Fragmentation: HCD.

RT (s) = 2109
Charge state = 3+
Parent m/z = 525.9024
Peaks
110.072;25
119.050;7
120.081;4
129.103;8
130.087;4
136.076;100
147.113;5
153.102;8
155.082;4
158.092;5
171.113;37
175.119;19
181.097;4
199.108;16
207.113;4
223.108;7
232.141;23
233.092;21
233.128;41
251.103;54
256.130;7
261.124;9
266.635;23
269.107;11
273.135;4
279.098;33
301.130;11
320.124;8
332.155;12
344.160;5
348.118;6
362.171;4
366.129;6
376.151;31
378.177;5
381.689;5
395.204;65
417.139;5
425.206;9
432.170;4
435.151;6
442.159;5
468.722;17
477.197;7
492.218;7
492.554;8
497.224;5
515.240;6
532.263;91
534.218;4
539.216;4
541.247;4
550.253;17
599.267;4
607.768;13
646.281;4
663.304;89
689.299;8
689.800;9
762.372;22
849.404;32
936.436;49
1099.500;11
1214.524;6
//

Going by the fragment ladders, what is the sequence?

Precursor: m/z 525.9024; charge: 3+; neutral mass: 1574.685 Da.

y series, C-terminal residue first, counted from water plus a proton (19.018):
y1 175.119: +156.101 = R
y2 232.141: +57.022 = G
y3 395.204: +163.063 = Y
y4 532.263: +137.059 = H
y5 663.304: +131.041 = M
y6 762.372: +99.068 = V
y7 849.404: +87.032 = S
y8 936.436: +87.032 = S
y9 1099.500: +163.064 = Y
y10 1214.524: +115.024 = D
Step from the final y ion to the whole peptide (MH+): 361.17 = an open gap

Starting from a proton (1.007), the b series reads from the N-terminus:
b2 199.108: +198.101 = a mass that would fit P + T
b3 362.171: +163.063 = Y
b4 477.197: +115.026 = D

Partial sequence: (198.101 Da)YDYSSVMHYGR.

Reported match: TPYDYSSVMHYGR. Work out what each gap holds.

198.101: TP, 198.100 by calculation
The peptide's calculated mass is 1574.682 Da.

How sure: firm
Peak labels: 110.072 immonium H, 136.076 immonium Y, 158.092 y1-NH3, 171.113 a2, 175.119 y1, 181.097 b2-H2O, 199.108 b2, 223.108 YS-CO internal, 232.141 y2, 233.092 YS-H2O internal, 233.128 PY-CO internal, 251.103 YS internal, 261.124 PY internal, 266.635 y4++, 269.107 MH internal, 273.135 HY-CO internal, 279.098 YD internal, 301.130 HY internal, 332.155 y5++, 344.160 b3-H2O, 348.118 DYS-H2O internal, 362.171 b3, 366.129 DYS internal, 376.151 PYD internal, 378.177 y3-NH3, 381.689 y6++, 395.204 y3, 425.206 y7++, 432.170 MHY internal, 442.159 YDY internal, 468.722 y8++, 477.197 b4, 492.218 y12+++, 492.554 y12+++ M+1, 515.240 y4-NH3, 532.263 y4, 539.216 PYDY internal, 541.247 y9-H2O++, 550.253 y9++, 607.768 y10++, 646.281 y5-NH3, 663.304 y5, 689.299 y11++, 689.800 y11++ M+1, 762.372 y6, 849.404 y7, 936.436 y8, 1099.500 y9, 1214.524 y10